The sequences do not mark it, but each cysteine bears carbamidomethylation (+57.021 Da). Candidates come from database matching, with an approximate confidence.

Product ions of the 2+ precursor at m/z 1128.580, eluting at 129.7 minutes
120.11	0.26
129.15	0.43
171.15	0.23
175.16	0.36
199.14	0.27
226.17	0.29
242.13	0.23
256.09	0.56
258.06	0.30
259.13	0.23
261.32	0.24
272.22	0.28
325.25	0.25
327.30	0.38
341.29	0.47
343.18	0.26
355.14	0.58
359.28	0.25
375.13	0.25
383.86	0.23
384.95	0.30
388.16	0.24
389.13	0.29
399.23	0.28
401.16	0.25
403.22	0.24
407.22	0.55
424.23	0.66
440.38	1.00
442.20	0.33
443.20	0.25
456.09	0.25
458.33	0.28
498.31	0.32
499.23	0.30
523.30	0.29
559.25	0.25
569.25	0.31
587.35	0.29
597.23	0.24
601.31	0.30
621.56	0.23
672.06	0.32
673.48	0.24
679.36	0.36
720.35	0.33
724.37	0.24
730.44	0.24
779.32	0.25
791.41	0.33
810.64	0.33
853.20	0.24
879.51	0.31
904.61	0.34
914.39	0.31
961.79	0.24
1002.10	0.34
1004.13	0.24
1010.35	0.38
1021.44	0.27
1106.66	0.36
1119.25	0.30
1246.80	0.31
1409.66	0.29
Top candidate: (+26)-DGGVSYQNYVNELASLLFLK
Probability: 0.90
Mods: an acetaldehyde adduct on the N-terminus
Calculated mass: 2255.1474 Da
Intensity explained: 33%
Cleavages seen: 10 of 19
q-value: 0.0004
Ions assigned: 424.23 = b5-H2O; 355.14 = b4; 256.09 = b3; 407.22 = y3; 129.15 = y1-H2O; 1010.35 = b9; 904.61 = y8; 720.35 = y6; 442.20 = b5; 791.41 = y7; 1246.80 = y11; 1119.25 = parent-H2O^2+; 1409.66 = y12; 587.35 = b6-H2O; 199.14 = b2; 120.11 = imm F; 171.15 = a2; 242.13 = y2-H2O

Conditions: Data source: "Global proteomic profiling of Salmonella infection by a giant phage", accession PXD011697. Sample details: organism: Salmonella enterica serovar Typhimurium; material: cells; medium: M9CA medium with glucose. Digest: trypsin. Run on Orbitrap Fusion Lumos. The fragment scans are low resolution (about ±0.5 m/z).